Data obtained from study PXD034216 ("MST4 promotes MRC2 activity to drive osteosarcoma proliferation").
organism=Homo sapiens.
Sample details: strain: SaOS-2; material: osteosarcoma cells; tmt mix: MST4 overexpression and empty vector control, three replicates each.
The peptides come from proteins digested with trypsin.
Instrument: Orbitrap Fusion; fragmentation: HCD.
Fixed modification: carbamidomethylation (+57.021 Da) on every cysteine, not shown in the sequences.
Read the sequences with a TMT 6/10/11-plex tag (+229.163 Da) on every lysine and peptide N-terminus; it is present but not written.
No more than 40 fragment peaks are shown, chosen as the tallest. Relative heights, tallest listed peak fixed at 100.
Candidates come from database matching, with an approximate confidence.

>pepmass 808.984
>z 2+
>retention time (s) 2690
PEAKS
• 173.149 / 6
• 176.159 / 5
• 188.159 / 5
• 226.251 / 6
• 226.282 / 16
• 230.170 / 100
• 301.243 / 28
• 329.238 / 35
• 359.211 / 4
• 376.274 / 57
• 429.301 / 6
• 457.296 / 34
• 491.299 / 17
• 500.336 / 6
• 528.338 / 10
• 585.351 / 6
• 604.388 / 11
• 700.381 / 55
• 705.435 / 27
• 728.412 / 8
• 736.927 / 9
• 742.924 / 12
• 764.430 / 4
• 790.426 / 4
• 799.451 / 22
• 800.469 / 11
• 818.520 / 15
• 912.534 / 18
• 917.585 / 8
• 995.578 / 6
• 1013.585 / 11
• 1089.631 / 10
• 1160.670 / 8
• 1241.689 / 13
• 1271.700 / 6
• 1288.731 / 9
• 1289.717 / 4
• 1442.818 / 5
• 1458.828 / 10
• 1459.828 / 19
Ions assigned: 230.170 [whole tag], 301.243 [a1], 329.238 [b1], 376.274 [y1], 429.301 [a2], 457.296 [b2], 491.299 [y2], 500.336 [a3], 528.338 [b3], 585.351 [b4], 604.388 [y3], 700.381 [b5], 705.435 [y4], 799.451 [b6], 800.469 [parent-NH3++], 818.520 [y5], 912.534 [b7], 917.585 [y6], 995.578 [b8-H2O], 1013.585 [b8], 1089.631 [y8], 1160.670 [y9], 1241.689 [b10], 1271.700 [y10-NH3], 1288.731 [y10]
Shortlist:
#1 VQAGDVITIDK (99%)
Modifications: only the fixed ones
Formula: C66[13C]8H127N15[15N]2O22
Backbone bonds with an ion: 10 of 10
Measured neutral mass: 1615.953 Da
Residues the ladder does not order: none